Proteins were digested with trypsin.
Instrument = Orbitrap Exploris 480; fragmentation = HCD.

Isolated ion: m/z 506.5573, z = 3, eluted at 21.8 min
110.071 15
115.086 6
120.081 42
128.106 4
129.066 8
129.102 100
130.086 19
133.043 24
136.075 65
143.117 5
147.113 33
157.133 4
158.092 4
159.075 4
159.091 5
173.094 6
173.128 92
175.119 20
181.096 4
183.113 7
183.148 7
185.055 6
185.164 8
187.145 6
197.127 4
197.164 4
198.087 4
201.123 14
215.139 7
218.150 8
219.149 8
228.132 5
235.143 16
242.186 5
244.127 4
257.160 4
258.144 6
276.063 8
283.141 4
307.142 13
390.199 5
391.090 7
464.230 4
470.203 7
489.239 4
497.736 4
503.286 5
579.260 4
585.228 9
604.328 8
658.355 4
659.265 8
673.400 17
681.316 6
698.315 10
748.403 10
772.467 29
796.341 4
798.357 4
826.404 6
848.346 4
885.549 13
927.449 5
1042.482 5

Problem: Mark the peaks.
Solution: 147.113 -> y1; 307.142 -> y2; 470.203 -> y3; 585.228 -> y4; 698.315 -> y5; 826.404 -> y6; 927.449 -> y7; 464.230 -> y7(2+); 1042.482 -> y8; 579.260 -> y9(2+); 659.265 -> y10(2+); 201.123 -> b2; 129.102 -> y1-H2O; 130.086 -> y1-NH3; 183.113 -> b2-H2O; 173.128 -> a2; 391.090 -> int. C[+57.0215]DD; 133.043 -> imm C(cam); 136.075 -> imm Y

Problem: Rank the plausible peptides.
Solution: SLC[+57.0215]DDTKLDYC[+57.0215]K (99%)

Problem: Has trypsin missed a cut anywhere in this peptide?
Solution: Total missed: 1 (after K7).

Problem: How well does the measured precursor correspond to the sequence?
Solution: Calc. m/z 506.5585, error -2.4 ppm.

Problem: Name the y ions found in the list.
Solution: y1, y2, y3, y4, y5, y6, y7, y8, y9 and y10.

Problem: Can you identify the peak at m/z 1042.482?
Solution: Peak m/z 1042.482 -> y8: the last 8 residues (DTKLDYCK), charge 1+.